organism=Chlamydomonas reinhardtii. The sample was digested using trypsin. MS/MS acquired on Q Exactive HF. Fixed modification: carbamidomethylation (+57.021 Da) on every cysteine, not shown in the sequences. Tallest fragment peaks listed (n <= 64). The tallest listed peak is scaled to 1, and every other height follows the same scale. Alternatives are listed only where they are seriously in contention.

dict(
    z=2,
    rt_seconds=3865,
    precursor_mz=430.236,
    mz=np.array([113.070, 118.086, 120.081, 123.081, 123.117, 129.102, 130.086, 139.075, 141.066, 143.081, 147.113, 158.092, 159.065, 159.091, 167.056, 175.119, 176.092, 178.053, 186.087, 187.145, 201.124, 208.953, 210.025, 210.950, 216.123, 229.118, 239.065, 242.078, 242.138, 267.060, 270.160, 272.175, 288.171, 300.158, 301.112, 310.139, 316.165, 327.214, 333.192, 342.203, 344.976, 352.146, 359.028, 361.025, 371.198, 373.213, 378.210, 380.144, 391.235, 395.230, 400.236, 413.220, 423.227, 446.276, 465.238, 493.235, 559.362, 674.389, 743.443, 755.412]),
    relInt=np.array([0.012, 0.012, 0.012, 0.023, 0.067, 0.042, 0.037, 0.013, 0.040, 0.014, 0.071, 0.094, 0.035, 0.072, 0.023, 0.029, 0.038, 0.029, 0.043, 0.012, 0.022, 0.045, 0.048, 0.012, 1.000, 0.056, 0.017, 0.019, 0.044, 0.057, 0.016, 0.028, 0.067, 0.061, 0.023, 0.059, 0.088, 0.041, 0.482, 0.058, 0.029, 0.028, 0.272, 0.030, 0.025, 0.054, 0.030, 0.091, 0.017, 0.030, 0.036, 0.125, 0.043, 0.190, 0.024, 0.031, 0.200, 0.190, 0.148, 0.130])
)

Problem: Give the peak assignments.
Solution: y1+ = 147.113; y2+ = 333.192; y3+ = 446.276; y4+ = 559.362; y5+ = 674.389; y6++ = 373.213; b2+ = 186.087; b3+ = 301.112; y1-H2O+ = 129.102; y1-NH3+ = 130.086; y2-NH3+ = 316.165; a2+ = 158.092; DLI internal = 342.203; imm W = 159.091

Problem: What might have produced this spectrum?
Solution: NADLIWK (99%)

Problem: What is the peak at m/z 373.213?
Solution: Peak at m/z 373.213, assigned y6++: the last 6 residues (ADLIWK), charge 2+.